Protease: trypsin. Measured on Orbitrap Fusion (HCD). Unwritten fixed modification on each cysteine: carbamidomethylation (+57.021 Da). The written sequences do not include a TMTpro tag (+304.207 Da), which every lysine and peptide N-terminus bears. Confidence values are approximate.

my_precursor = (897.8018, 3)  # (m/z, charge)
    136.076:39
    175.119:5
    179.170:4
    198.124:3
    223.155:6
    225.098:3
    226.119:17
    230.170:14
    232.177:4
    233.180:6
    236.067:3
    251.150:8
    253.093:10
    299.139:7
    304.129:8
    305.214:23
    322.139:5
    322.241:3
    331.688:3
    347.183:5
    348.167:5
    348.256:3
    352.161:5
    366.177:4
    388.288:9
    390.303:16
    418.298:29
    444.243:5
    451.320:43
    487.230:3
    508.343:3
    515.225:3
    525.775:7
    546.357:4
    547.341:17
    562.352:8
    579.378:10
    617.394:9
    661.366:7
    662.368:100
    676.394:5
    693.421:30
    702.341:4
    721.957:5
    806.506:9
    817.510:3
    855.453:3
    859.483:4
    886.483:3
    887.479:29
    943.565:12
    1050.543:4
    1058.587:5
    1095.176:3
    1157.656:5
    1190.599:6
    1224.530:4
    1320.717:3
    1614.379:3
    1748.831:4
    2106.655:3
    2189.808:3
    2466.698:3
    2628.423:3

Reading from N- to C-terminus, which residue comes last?
Lysine [K].

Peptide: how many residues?
17 residues.

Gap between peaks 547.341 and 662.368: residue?
The separation is 115.027, consistent with aspartate (D) at residue mass 115.027.

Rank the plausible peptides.
IEDPQYGTYYVDHLNQK [99%]

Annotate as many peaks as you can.
662.368: b3
451.320: y1
136.076: Imm-Y
693.421: y3
887.479: b5
418.298: b1
305.214: tag ion
226.119: PQ internal
547.341: b2
390.303: a1
943.565: y5
253.093: DH internal
579.378: y2
806.506: y4
251.150: HL internal
562.352: y2-NH3
304.129: YGT-H2O internal
1190.599: b8-H2O
223.155: HL-CO internal
1157.656: y7
352.161: VDH internal
322.139: YGT internal
676.394: y3-NH3
1058.587: y6
366.177: DHL internal
1748.831: b12
1050.543: b6
859.483: a5
1320.717: y8
198.124: PQ-CO internal
225.098: DH-CO internal
515.225: YVDH internal

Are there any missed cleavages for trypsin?
Missed sites: 0.

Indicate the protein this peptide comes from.
Membrane-associated guanylate kinase, WW and PDZ domain-containing protein 3 (Magi3, Q9JK71), residues 351 to 367; it is shared, with other genes numbering 1.

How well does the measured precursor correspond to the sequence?
The calculated m/z equals 897.8019; accordingly, the error equals -0.1 ppm.

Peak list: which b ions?
b1, b2, b3, b5, b6 and b12.